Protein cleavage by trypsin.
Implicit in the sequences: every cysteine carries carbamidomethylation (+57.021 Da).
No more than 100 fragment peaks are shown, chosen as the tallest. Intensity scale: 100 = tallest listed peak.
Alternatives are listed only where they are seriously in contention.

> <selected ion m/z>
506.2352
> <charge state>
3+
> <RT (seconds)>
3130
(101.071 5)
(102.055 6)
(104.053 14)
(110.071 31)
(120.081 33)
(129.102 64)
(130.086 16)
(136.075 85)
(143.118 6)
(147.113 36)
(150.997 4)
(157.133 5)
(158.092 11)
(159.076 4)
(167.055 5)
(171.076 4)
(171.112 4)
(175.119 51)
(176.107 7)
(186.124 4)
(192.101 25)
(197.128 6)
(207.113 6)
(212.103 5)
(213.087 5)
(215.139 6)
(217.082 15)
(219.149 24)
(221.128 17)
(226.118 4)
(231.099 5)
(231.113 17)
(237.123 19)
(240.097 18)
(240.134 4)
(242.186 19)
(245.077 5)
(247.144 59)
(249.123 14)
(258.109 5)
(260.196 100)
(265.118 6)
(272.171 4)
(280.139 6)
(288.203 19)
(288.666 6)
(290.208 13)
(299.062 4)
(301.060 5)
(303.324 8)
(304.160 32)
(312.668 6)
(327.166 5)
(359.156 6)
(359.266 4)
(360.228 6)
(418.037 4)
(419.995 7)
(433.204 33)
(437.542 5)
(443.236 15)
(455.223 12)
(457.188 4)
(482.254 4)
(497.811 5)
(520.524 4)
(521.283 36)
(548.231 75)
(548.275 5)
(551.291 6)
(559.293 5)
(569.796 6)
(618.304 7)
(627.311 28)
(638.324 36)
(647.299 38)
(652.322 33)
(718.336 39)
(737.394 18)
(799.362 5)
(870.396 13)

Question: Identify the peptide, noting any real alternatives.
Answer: AAHLQMM[+15.9949]AVDEER, 95%

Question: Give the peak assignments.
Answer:
m/z 101.071: immonium Q
m/z 102.055: immonium E
m/z 104.053: immonium M
m/z 110.071: immonium H
m/z 158.092: y1-NH3+
m/z 175.119: y1+
m/z 280.139: b3+
m/z 304.160: y2+
m/z 433.204: y3+
m/z 521.283: b5+
m/z 548.231: y4+
m/z 647.299: y5+
m/z 652.322: b6+
m/z 718.336: y6+
m/z 799.362: b7+
m/z 870.396: b8+

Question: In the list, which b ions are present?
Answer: b3, b5, b6, b7 and b8.

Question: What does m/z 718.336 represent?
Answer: The peak at m/z 718.336 is assigned to y6+, which represents the last 6 residues (AVDEER), charge 1+.